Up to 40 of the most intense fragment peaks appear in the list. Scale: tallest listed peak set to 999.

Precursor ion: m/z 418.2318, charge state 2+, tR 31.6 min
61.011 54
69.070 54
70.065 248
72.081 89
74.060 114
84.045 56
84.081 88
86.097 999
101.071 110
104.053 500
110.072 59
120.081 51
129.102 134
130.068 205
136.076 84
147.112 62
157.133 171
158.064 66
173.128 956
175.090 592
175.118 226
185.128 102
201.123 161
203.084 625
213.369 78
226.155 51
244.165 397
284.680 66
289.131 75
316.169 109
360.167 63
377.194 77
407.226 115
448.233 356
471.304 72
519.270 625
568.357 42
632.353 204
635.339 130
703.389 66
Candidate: TVIDYPK (95%)
PTMs: none
Calculated mass: 834.4487 Da
Mass error: +0.4 ppm
Backbone bonds with an ion: 4 of 6
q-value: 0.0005
Order not fixed by the main ion series: T1-V2, I3-D4
Peaks accounted for:
- 86.097: immonium L/I
- 173.128: a2+
- 244.165: y2+
- 70.065: immonium P
- 201.123: b2+
- 129.102: y1-H2O+
- 635.339: y5+
- 407.226: y3+
- 74.060: a1+
- 72.081: immonium V
- 84.081: immonium K-NH3
- 136.076: immonium Y
- 147.112: y1+
- 226.155: y2-H2O+
Likely co-fragmented peptide: MAIAAAMR, 2+, precursor 417.72. Ions: y1+ 175.118, b2+ 203.084, b3+ 316.169, y3+ 377.194, y4+ 448.233, y5+ 519.270, y6+ 632.353, y7+ 703.389

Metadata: Biological source: Maribacter sp. MAR_2009_72. Sample conditions: strain: MAR_2009_72 (DSM 29384); material: cells; medium: HaHa_100V with 0.3 g/L casamino acids; treatment: galactose; dose: 2 g/L; time: harvest at OD600 0.25. Protein digestion was performed with trypsin. The instrument was Q Exactive HF, and the fragmentation method was HCD.